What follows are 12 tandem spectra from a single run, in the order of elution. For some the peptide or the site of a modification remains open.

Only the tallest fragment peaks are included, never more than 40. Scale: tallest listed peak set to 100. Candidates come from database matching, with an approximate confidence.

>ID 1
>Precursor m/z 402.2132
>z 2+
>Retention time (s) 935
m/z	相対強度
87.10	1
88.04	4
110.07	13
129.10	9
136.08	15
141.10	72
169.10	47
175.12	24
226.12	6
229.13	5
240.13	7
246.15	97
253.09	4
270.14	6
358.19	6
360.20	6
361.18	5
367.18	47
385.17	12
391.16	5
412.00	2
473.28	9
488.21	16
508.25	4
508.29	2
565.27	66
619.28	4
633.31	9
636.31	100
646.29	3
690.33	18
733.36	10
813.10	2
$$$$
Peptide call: LGC[Carbamidomethyl]LNAR
Match confidence: 95%
Next best: none close
Modified residues: carbamidomethylation on C3
Protein match: Serine/threonine protein phosphatase PstP (MSMEG_0033, A0QNG5)
Peak identities: 175.12 -> y1, 229.13 -> y2-NH3, 246.15 -> y2, 360.20 -> y3, 473.28 -> y4, 633.31 -> y5, 690.33 -> y6
Probable second peptide in the scan: APAGFDAR, 2+, precursor 402.70. Ions: 169.10 -> b2, 240.13 -> b3, 361.18 -> y3, 508.25 -> y4, 565.27 -> y5, 636.31 -> y6, 733.36 -> y7

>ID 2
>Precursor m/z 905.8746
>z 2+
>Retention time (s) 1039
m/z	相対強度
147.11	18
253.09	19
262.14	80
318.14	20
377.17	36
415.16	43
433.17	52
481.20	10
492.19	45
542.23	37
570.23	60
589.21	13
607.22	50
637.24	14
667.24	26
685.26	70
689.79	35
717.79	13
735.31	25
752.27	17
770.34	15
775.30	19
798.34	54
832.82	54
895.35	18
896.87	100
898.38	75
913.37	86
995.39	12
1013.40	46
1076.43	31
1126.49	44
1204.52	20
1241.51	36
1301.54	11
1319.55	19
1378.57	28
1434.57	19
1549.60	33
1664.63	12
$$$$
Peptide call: none found

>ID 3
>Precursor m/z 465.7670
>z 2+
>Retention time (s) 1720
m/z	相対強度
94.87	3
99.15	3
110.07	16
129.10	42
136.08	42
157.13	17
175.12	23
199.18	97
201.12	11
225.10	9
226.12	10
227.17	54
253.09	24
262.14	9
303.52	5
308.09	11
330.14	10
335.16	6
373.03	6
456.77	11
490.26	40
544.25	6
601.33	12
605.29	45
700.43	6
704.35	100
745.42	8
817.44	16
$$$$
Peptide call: LLVDSVER
Match confidence: 95%
Next best: none close
Modified residues: none
Protein match: FAD-dependent pyridine nucleotide-disulfide oxidoreductase (MSMEI_5293, I7FK86)
Peak identities: 175.12 -> y1, 199.18 -> a2, 227.17 -> b2, 490.26 -> y4, 605.29 -> y5, 704.35 -> y6, 817.44 -> y7

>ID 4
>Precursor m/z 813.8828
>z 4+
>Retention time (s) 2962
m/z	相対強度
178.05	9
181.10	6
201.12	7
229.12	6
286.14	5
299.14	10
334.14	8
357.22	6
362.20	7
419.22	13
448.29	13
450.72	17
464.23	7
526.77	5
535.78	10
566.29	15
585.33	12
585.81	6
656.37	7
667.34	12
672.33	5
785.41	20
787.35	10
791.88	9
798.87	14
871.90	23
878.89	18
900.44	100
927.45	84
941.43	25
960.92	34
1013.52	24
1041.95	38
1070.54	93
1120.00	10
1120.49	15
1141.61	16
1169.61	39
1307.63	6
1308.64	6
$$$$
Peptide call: unknown

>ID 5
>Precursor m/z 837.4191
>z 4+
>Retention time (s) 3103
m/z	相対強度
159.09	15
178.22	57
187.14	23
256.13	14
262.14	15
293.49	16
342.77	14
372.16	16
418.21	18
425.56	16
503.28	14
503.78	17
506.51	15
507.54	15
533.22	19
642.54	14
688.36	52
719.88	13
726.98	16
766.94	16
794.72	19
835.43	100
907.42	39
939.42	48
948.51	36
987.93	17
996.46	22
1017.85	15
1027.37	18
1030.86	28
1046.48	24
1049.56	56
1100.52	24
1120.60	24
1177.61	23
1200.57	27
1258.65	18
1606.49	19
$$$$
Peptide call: SGNGDTENSDKIITKYPTGYGVTLFNALQDK
Match confidence: 60%
Next best: none of these (confidence 40%)
Peak identities: 256.13 -> PTG internal, 262.14 -> y2, 418.21 -> y7(2+), 503.28 -> y4, 688.36 -> y6, 835.43 -> y7, 948.51 -> y8, 1049.56 -> y9

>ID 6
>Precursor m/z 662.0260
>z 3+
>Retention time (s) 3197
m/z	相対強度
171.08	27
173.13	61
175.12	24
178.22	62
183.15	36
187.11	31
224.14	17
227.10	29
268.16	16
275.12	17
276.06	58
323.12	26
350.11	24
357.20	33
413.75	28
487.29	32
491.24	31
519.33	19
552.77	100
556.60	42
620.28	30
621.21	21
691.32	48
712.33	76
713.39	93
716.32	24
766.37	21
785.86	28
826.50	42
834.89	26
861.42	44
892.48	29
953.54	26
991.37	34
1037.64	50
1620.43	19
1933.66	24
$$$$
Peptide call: TVPERVSAIVAGIAEGC[Carbamidomethyl]VR
Match confidence: 90%
Next best: none close
Modified residues: carbamidomethylation on C17
Protein match: Phosphoribosylformylglycinamidine cyclo-ligase (purM, A0R4D8)
Peak identities: 173.13 -> a2, 175.12 -> y1, 491.24 -> y4, 620.28 -> y5, 691.32 -> y6, 861.42 -> y8, 892.48 -> y17(2+), 953.54 -> b9

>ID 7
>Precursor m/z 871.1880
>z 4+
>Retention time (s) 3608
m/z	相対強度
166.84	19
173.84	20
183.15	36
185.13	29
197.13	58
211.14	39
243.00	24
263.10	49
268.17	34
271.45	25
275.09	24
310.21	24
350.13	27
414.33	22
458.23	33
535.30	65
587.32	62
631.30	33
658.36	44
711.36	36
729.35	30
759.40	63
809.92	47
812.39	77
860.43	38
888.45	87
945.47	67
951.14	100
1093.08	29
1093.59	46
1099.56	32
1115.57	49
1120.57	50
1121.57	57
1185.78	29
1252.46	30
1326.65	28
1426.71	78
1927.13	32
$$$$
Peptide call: ASFDPLPPFLLQHMSGHYTNINIETAGNQIR
Match confidence: 60%
Next best: none of these (confidence 40%)
Peak identities: 350.13 -> SFD internal, 587.32 -> y5, 631.30 -> b6, 658.36 -> y6, 759.40 -> y7, 888.45 -> y8, 951.14 -> y25(3+), 1115.57 -> y10, 1426.71 -> y13-NH3

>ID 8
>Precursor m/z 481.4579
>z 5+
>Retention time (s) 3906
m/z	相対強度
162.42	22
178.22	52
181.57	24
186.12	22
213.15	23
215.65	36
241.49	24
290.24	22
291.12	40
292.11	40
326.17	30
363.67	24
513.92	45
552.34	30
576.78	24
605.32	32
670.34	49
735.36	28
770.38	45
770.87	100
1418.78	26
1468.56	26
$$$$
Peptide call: LLDPLVNVAEMFIHHEDVRR
Match confidence: 60%
Next best: none of these (confidence 40%)
Peak identities: 215.65 -> y3(2+), 326.17 -> LDP internal, 513.92 -> y12(3+), 552.34 -> b5, 670.34 -> y10(2+), 770.38 -> y12(2+)

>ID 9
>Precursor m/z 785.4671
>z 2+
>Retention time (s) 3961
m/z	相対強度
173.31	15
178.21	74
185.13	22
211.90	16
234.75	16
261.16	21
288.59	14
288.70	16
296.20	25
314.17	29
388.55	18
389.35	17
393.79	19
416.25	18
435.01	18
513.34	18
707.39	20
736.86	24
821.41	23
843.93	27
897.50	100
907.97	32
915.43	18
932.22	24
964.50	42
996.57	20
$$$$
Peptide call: LSLFLVPTDAPGLVK
Match confidence: 60%
Next best: none of these (confidence 40%)
Peak identities: 296.20 -> b3-H2O, 513.34 -> y5, 897.50 -> y9, 996.57 -> y10

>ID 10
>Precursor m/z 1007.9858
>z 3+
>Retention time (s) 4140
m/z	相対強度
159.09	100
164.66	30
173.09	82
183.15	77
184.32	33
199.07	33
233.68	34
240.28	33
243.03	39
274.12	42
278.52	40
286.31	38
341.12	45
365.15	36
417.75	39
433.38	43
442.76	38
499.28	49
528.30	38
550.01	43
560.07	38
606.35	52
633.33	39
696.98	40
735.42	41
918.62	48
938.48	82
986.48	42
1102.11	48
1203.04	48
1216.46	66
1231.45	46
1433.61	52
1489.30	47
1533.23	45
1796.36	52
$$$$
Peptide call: no confident match

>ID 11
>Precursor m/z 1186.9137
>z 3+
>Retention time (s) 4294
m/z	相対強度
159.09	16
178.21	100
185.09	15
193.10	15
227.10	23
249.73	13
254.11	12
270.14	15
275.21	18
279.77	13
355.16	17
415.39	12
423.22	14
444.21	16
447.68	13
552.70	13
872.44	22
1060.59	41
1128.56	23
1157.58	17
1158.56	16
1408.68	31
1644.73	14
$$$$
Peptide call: unknown

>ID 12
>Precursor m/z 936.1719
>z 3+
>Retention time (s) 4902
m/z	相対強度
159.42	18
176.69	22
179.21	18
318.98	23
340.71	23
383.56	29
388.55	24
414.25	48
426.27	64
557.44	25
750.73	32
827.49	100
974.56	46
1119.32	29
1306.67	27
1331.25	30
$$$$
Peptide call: LALQIPNFSYGTGVEELFPTVIAQAK
Match confidence: 60%
Next best: none of these (confidence 40%)
Peak identities: 414.25 -> y8(2+), 426.27 -> b4, 827.49 -> y8, 974.56 -> y9

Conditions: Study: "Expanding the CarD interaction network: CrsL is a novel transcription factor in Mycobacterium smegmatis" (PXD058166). Taxon: Mycolicibacterium smegmatis. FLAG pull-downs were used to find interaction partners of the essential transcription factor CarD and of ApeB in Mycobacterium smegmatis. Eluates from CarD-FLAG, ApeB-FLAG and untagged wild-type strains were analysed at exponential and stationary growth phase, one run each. Anti-FLAG M2 resin immunoprecipitation from lysates, elution with 3x FLAG peptide, tryptic digestion; nanoLC on Acclaim PepMap100 50 cm column coupled to Orbitrap Fusion Lumos, label-free. Sample conditions: material: cells; genotype: ApeB-FLAG; treatment: anhydrotetracycline induction; dose: 10 ng/mL anhydrotetracycline; time: stationary phase (24 h); medium: Middlebrook 7H9 with 0.2% glycerol and 0.05% Tween 80; extract: anti-FLAG immunoprecipitation eluate. The proteins were cleaved with trypsin. MS/MS on Orbitrap Fusion Lumos, fragmentation by HCD.